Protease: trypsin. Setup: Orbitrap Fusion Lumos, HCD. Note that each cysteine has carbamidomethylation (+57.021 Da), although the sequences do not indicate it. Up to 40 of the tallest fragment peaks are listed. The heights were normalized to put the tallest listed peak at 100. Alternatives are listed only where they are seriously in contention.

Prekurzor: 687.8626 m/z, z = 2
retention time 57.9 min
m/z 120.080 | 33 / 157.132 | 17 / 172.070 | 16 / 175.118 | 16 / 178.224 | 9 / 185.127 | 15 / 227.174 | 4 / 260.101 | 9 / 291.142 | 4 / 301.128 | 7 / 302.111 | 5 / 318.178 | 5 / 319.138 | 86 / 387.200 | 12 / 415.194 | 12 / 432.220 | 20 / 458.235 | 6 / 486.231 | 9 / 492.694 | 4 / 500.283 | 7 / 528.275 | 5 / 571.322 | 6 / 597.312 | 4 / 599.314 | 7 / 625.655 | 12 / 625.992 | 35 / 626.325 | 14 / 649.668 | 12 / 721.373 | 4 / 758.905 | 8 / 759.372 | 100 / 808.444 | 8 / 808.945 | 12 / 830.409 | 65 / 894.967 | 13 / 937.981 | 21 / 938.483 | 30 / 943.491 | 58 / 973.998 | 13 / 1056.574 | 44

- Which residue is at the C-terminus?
  The residue is arginine (R).

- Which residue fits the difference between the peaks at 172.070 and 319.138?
  Observed difference: 147.068. Matching residue: phenylalanine (F). Residue mass: 147.068.

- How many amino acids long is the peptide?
  It has 12 residues.

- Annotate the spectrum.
  175.118 (y1 +R) | 759.372 (y6) | 830.409 (y7 +A) | 943.491 (y8 +L) | 1056.574 (y9 +L) | 172.070 (b2 +NG) | 319.138 (b3 +F) | 432.220 (b4 +L) | 458.235 (y4-H2O) | 301.128 (b3-H2O) | 302.111 (b3-NH3) | 415.194 (b4-NH3) | 528.275 (b5-NH3) | 599.314 (b6-NH3) | 291.142 (a3) | 157.132 (internal LA-CO) | 185.127 (internal LA) | 227.174 (internal LL) | 318.178 (internal GFL) | 120.080 (F immonium)

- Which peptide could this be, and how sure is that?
  NGFLLAPWTAER
Confidence: 99%

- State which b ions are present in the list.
  b2, b3 and b4.

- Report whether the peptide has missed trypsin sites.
  No missed sites.

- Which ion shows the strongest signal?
  The peak at m/z 759.372 belongs to y6, i.e. the last 6 residues (PWTAER), charge 1+.

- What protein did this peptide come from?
  glycine oxidase (thiO, I7F6N2), residues 319 to 330.